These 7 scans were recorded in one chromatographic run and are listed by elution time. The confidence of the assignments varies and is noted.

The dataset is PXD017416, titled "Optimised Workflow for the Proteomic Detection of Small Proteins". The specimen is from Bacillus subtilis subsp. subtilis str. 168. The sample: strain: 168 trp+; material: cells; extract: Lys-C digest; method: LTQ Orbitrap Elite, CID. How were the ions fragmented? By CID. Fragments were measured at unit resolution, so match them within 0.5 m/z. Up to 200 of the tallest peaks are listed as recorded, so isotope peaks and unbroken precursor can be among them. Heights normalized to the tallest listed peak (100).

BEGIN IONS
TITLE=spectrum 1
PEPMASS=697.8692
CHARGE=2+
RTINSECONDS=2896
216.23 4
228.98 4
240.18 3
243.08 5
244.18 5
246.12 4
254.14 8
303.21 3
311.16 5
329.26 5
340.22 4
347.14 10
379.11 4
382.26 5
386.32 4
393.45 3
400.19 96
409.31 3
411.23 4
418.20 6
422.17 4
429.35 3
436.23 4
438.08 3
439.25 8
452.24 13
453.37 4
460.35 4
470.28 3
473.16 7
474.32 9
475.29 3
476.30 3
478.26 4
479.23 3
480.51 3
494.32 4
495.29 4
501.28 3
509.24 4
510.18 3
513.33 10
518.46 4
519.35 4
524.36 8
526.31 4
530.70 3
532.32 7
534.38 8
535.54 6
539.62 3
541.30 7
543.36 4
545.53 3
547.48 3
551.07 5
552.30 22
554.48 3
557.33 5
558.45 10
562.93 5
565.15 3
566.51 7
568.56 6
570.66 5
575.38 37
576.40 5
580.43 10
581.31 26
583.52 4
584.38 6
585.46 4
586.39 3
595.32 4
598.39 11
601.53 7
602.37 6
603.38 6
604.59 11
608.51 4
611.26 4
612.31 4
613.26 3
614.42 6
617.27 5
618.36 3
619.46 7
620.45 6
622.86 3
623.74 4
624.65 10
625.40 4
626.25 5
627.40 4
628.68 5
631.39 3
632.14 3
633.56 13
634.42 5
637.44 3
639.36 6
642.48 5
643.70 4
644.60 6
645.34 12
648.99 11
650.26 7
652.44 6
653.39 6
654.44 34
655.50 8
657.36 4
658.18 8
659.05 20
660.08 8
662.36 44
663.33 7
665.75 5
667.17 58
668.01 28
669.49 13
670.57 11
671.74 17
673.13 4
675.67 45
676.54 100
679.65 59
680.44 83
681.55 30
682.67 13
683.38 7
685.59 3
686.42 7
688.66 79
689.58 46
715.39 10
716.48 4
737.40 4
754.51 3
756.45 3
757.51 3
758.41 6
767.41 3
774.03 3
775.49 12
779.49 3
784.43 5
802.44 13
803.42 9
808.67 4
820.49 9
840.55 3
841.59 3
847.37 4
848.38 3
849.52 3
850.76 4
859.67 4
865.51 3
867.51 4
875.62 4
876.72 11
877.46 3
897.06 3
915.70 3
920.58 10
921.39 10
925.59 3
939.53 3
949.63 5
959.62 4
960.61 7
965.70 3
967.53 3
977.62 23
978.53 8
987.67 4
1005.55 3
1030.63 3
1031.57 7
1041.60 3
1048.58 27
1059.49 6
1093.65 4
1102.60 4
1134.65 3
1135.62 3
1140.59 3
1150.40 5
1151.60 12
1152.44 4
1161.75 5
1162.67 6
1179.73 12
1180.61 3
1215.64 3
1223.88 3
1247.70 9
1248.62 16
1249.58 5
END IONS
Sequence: NTMATTLSGTVK(+43.01)K - 90%
Peak assignments:
347.14	b3
400.19	b4-18
418.20	b4
575.38	y5
576.40	y5 isotope
645.34	y6-17
662.36	y6
663.33	y6 isotope
688.66	parent-18^2+
715.39	b7-18
716.48	b7-18 isotope
775.49	y7
802.44	b8-18
820.49	b8
877.46	b9
977.62	y9
1030.63	y10-18
1048.58	y10
1059.49	b11-18
1179.73	y11
1180.61	y11 isotope
1248.62	b12
1249.58	b12 isotope

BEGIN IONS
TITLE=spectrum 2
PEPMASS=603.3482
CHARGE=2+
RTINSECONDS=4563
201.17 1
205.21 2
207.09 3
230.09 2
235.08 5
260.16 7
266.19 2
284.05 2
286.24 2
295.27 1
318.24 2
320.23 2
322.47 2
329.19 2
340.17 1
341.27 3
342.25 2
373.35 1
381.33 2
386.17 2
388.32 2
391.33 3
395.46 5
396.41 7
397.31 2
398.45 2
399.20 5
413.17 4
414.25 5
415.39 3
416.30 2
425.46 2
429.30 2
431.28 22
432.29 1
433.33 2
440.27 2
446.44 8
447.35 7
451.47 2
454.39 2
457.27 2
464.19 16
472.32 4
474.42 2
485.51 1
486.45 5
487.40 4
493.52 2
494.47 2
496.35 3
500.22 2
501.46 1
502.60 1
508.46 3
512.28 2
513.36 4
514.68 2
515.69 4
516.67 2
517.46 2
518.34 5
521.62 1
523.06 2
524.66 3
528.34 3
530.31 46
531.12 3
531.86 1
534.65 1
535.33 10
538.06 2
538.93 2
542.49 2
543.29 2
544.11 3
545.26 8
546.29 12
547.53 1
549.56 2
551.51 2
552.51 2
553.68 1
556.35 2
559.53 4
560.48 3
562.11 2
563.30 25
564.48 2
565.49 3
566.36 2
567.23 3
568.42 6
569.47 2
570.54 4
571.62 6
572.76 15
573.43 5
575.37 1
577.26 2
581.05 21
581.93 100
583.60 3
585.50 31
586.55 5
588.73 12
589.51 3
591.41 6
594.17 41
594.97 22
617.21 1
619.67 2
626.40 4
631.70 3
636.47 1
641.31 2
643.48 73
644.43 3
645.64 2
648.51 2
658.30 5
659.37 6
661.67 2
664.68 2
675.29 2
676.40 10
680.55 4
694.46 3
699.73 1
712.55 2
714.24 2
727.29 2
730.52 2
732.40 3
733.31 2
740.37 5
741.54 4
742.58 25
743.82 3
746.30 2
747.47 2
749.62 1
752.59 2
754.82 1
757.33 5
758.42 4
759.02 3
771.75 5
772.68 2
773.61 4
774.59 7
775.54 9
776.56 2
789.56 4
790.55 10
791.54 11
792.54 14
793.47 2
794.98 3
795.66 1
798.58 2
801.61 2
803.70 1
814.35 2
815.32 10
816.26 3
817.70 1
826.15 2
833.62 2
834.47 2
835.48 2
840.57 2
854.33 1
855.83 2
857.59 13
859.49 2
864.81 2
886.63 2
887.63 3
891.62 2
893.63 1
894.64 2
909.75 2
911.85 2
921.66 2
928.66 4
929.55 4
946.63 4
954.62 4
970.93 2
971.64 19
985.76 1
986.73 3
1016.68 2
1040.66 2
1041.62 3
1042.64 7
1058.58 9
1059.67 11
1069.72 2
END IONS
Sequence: FSNDVIVK(+43.01)IK - 90%
Peak assignments:
235.08	b2
260.16	y2
431.28	y3
432.29	y3 isotope
464.19	b4
513.36	y4-17
535.33	a5
545.26	b5-18
546.29	b5-17
563.30	b5
564.48	b5 isotope
594.17	parent-18^2+
643.48	y5
644.43	y5 isotope
659.37	b6-17
676.40	b6
742.58	y6
775.54	b7
776.56	b7 isotope
857.59	y7
929.55	b8-17
946.63	b8
954.62	y8-17
971.64	y8
1042.64	b9-17
1058.58	y9
1059.67	b9

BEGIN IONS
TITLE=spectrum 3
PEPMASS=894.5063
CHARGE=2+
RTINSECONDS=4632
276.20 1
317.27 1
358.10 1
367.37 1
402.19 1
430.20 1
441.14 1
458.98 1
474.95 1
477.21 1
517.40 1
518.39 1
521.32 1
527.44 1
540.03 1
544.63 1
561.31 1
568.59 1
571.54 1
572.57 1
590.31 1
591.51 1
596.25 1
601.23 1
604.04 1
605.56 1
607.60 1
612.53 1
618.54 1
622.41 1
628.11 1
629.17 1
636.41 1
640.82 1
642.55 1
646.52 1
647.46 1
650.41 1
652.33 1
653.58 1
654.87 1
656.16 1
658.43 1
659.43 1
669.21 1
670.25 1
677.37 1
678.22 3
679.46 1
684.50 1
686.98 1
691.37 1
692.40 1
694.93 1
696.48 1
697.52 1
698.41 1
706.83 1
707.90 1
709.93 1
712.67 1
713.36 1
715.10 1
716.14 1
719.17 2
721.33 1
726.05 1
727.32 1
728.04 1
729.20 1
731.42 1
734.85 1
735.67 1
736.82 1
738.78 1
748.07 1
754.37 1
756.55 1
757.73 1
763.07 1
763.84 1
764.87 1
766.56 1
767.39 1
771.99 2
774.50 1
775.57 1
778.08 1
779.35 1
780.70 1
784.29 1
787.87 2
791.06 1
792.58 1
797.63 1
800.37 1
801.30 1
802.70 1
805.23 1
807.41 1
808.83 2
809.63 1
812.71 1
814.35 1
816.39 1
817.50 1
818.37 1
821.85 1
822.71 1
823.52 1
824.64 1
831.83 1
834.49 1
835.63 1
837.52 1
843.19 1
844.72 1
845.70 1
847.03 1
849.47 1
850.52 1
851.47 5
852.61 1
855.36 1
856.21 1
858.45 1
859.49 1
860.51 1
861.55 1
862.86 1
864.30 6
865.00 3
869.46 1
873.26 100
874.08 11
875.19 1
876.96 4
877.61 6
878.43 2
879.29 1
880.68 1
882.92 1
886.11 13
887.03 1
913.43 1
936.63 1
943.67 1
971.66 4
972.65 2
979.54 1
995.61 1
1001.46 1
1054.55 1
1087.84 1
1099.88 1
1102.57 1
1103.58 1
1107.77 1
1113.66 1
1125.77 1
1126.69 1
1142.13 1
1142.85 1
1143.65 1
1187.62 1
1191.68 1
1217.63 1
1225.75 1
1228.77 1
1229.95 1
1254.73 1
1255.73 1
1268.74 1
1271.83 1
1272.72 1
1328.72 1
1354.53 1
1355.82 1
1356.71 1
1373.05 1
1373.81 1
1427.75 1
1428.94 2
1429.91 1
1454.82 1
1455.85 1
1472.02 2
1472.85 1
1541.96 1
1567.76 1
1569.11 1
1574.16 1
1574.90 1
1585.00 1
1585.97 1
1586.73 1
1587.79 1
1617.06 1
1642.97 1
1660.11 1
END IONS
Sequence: YLGPAREAIK(+43.01)ETVIGK - 30%; else (+43.01)-YLGPAREAIKETVIGK - 10%; else anything else - 60%
Too few site-determining ions to place the modification firmly.
Peak assignments (best match):
678.22	b12-18^2+
719.17	y13-18^2+
971.66	b9
972.65	b9 isotope

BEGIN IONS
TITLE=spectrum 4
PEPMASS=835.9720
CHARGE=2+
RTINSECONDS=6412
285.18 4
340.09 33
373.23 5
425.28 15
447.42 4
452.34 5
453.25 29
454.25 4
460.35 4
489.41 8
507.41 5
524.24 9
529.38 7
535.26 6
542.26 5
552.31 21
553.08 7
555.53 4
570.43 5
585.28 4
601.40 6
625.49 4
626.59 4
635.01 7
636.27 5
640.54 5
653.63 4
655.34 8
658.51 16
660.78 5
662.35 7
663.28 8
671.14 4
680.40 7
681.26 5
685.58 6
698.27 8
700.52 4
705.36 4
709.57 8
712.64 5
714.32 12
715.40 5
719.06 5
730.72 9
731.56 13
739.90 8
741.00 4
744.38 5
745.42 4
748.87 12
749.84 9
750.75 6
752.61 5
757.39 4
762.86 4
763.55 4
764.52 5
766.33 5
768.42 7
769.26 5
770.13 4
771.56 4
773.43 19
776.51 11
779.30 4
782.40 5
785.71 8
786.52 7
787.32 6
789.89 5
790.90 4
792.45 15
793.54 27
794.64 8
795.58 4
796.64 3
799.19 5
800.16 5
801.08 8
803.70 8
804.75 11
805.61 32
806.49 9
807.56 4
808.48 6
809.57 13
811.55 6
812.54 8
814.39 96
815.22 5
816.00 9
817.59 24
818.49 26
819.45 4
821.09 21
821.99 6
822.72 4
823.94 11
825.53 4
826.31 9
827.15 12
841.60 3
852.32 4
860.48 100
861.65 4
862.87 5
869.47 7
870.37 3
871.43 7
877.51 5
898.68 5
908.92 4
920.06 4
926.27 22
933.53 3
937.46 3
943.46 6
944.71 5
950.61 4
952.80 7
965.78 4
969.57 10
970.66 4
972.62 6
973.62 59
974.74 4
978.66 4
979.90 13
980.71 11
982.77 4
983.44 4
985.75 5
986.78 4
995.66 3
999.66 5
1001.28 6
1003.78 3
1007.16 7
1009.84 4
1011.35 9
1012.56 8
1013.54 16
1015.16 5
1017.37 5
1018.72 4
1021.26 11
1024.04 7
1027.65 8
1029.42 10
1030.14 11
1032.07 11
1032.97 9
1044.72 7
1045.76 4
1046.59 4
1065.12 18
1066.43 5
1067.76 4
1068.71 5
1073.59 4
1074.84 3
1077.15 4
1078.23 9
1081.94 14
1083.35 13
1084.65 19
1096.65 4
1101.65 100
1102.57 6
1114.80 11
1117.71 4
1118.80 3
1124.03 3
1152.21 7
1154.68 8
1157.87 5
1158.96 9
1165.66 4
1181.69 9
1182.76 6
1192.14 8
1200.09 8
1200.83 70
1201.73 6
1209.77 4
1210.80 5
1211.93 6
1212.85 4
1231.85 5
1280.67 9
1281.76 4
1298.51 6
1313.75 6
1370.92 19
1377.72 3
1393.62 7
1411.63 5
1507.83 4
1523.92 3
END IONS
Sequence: (+43.01)-EKGLVQISDEGVLLK - 50%; else EK(+43.01)GLVQISDEGVLLK - 30%; else anything else - 20%
Too few site-determining ions to place the modification firmly.
Peak assignments (best match):
340.09	b3-18
373.23	y3
453.25	b4-18
529.38	y5
552.31	b5-18
570.43	b5
658.51	y6
680.40	b6-18
773.43	y7
793.54	b7-18
794.64	b7-18 isotope
811.55	b7
827.15	parent-18^2+
860.48	y8
861.65	y8 isotope
973.62	y9
974.74	y9 isotope
1013.54	b9
1084.65	y10-17
1101.65	y10
1102.57	y10 isotope
1181.69	b11-18
1200.83	y11
1201.73	y11 isotope
1280.67	b12-18
1370.92	y13
1507.83	b14-17

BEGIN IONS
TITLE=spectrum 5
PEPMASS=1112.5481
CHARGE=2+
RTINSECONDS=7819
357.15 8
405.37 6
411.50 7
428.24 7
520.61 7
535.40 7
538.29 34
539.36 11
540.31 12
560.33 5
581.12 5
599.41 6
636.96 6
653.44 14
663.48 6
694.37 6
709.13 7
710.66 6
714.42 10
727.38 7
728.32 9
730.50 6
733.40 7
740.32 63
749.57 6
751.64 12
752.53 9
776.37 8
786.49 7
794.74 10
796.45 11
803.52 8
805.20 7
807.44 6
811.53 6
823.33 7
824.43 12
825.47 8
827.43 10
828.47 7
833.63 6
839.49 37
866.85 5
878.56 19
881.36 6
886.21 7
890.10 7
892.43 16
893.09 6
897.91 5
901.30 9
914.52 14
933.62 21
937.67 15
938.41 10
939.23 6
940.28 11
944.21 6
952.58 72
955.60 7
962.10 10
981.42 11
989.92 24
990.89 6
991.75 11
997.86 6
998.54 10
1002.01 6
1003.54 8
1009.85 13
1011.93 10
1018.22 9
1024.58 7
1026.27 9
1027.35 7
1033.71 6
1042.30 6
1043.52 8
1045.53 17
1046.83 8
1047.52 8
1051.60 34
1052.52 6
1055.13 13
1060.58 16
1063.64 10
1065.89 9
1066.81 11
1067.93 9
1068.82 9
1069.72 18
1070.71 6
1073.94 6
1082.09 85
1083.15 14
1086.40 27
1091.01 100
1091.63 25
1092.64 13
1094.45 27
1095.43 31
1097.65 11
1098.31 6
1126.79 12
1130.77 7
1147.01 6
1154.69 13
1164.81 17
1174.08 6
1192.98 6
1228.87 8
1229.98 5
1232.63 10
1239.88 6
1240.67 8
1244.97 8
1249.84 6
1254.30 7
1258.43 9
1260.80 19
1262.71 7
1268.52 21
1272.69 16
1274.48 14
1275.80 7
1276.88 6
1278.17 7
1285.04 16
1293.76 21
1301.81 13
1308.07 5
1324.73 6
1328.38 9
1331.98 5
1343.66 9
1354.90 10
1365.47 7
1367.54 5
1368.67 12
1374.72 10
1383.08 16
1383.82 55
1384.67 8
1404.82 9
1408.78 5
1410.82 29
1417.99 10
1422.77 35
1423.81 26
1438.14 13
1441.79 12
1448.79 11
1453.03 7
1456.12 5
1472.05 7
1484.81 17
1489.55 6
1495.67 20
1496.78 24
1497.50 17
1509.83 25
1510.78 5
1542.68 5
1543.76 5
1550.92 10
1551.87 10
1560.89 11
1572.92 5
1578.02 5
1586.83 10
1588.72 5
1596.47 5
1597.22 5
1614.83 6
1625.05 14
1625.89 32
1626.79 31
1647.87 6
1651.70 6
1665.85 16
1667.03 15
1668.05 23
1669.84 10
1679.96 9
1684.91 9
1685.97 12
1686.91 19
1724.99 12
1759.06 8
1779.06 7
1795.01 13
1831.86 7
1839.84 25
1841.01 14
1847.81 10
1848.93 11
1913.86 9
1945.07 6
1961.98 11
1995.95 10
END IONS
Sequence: (+43.01)-SDISLDKEELVLVSDDEFK - 85%; else anything else - 15%
Peak assignments:
405.37	y3-18
428.24	b4-18
538.29	y4
539.36	y4 isotope
653.44	y5
740.32	y6
839.49	y7
890.10	y15^2+
914.52	b8-17
933.62	y16^2+
952.58	y8
1043.52	b9-17
1051.60	y9
1052.52	y9 isotope
1060.58	b9
1164.81	y10
1272.69	b11
1275.80	y11-18
1276.88	y11-18 isotope
1293.76	y11
1422.77	y12
1423.81	y12 isotope
1484.81	b13
1550.92	y13
1551.87	y13 isotope
1647.87	y14-18
1665.85	y14
1667.03	y14 isotope
1669.84	b15-17
1686.91	b15
1779.06	y15

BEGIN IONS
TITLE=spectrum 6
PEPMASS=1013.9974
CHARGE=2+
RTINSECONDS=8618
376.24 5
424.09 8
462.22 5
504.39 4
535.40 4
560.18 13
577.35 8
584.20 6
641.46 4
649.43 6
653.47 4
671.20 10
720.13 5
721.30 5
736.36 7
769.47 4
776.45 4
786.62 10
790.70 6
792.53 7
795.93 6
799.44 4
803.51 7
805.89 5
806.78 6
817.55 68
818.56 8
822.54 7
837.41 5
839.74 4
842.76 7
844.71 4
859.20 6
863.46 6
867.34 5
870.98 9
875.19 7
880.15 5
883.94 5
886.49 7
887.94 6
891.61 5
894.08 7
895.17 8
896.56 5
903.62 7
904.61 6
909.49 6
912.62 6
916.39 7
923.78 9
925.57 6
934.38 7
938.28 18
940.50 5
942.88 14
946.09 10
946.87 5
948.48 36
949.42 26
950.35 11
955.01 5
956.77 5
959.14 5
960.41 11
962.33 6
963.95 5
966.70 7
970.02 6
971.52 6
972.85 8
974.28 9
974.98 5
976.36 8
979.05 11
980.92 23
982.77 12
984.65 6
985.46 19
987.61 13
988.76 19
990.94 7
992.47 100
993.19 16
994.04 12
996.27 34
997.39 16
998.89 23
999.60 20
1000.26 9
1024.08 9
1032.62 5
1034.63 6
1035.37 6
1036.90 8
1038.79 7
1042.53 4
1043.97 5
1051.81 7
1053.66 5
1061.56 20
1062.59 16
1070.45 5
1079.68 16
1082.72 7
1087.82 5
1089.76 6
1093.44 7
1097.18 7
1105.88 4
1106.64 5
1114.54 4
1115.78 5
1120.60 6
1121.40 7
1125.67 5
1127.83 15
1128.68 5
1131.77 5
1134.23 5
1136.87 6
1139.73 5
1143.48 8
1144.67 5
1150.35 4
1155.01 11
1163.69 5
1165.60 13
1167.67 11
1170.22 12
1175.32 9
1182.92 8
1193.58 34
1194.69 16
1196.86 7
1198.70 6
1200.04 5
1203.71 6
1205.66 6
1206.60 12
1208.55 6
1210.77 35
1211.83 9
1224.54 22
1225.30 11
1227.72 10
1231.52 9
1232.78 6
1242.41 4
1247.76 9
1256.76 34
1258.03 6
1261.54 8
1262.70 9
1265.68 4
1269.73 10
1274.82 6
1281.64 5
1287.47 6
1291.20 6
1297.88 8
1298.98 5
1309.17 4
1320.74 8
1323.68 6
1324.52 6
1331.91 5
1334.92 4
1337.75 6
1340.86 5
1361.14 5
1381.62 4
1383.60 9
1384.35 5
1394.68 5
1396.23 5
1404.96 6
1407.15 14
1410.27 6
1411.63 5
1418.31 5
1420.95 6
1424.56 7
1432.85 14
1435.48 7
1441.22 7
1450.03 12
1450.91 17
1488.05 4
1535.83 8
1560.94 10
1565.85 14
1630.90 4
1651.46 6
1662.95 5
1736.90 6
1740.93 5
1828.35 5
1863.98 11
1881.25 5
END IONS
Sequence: (+43.01)-RFDDLLYLMPAAQTSDK - 85%; else anything else - 15%
Peak assignments:
462.22	b3
560.18	b4-17
577.35	b4
649.43	y6
786.62	b6-17
803.51	b6
817.55	y8
818.56	y8 isotope
948.48	y9
966.70	b7
1061.56	y10
1079.68	b8
1193.58	b9-17
1194.69	b9-17 isotope
1206.60	y11-18
1210.77	b9
1211.83	b9 isotope
1224.54	y11
1320.74	y12-17
1337.75	y12
1432.85	b12-17 or y13-18
1450.03	b12
1450.91	y13
1560.94	b13-17
1565.85	y14
1662.95	y15-18
1863.98	b16-17

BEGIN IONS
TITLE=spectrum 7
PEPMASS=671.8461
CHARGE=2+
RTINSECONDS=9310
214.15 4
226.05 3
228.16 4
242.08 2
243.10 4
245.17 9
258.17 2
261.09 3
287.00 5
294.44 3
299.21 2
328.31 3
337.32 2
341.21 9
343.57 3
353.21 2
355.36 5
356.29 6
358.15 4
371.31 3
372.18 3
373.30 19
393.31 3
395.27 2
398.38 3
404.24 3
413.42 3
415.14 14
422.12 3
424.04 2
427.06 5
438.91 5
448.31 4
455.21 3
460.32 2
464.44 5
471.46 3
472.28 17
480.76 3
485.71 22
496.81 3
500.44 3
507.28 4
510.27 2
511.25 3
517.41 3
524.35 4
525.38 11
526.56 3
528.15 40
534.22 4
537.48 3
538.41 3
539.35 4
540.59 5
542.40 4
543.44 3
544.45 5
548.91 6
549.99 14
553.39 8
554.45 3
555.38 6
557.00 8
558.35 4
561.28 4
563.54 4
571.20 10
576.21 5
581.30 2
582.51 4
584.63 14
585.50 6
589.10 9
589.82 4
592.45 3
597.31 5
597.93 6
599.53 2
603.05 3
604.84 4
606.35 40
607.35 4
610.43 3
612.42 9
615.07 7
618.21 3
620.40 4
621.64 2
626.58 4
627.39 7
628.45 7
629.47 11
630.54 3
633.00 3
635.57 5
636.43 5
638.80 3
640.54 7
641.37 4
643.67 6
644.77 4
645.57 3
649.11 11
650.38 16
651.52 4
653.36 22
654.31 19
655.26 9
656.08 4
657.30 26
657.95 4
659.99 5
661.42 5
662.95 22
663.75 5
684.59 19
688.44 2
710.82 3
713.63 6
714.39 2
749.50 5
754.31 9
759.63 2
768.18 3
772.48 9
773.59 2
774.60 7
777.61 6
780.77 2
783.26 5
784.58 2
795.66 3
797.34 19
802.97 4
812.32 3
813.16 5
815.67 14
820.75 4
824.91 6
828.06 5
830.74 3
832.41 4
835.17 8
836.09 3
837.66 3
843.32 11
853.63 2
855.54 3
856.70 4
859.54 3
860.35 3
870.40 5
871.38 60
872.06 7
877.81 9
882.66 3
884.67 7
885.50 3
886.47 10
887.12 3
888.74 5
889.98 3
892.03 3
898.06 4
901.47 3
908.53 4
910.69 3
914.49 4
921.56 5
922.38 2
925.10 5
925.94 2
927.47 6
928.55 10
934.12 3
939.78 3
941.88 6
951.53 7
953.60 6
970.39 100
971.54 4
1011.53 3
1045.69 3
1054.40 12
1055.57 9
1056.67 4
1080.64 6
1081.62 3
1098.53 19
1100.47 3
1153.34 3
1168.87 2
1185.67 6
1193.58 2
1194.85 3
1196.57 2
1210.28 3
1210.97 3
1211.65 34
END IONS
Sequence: (+43.01)-NEQLEDVVQLI - 90%
Peak assignments:
245.17	y2
373.30	y3
415.14	b3
472.28	y4
510.27	b4-18
511.25	b4-17
528.15	b4
657.30	b5
662.95	parent-18^2+
754.31	b6-18
871.38	b7
928.55	y8
970.39	b8
971.54	b8 isotope
1098.53	b9
1185.67	y10
1193.58	b10-18
1211.65	b10